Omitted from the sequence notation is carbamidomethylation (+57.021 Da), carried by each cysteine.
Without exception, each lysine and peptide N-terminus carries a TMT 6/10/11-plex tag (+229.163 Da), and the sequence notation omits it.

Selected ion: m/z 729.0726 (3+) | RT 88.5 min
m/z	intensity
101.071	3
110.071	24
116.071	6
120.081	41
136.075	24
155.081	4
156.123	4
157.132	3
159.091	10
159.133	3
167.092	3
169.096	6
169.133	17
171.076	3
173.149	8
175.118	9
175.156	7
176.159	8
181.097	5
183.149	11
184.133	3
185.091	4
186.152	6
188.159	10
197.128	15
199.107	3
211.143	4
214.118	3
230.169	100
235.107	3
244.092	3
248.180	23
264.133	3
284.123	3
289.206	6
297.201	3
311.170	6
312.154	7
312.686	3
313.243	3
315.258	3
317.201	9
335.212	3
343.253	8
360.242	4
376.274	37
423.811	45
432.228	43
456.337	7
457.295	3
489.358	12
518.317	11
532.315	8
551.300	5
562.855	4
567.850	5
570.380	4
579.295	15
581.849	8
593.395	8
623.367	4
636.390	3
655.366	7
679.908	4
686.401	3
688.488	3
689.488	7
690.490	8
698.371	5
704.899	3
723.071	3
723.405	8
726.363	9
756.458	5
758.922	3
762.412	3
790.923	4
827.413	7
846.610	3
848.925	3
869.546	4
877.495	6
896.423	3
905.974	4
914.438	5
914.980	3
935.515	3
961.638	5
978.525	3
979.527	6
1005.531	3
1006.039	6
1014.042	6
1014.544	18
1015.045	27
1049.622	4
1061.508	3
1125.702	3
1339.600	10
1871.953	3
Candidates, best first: {"SDFFTSFYDKLK": "firm"}
Formula: C96[13C]12H160N17[15N]3O27; Error: -5.3 ppm; Explained intensity: 48%; Bond coverage: 11 of 11; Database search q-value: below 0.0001; Source protein: Poly(A) polymerase alpha (Papola, Q61183); Location: 127-138; Precursor neutral mass: 2184.196 Da; Residues the ladder does not order: none
Peak labels:
120.08: immonium F
136.08: immonium Y
230.17: whole tag
289.21: a_1
317.20: b_1
376.27: y_1
423.81: y_3++
432.23: b_2
489.36: y_2
551.30: a_3
562.86: y_5++
579.30: b_3
636.39: y_6++
679.91: y_7++
698.37: a_4
723.07: precursor-H2O+++
723.41: precursor-NH3+++
726.36: b_4
827.41: b_5
846.61: y_3
848.93: b_10++
877.50: y_10++
896.42: b_6-H2O
914.44: b_6
961.64: y_4
1061.51: b_7
1339.60: b_9

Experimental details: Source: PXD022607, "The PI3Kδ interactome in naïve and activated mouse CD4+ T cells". The biological source of the sample is Mus musculus. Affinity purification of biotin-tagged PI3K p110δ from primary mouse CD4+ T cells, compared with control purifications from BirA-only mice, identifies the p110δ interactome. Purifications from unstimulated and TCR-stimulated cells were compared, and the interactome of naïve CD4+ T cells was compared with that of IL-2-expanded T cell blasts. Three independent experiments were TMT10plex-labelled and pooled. Conditions of this sample: material: CD4+ T cell blasts; extract: streptavidin affinity purification; mixed: p110δ-AviTag vs control pull-down, unstimulated vs TCR-stimulated. Digestion of the proteins employed trypsin. Fragmentation: HCD; instrument: Q Exactive Plus.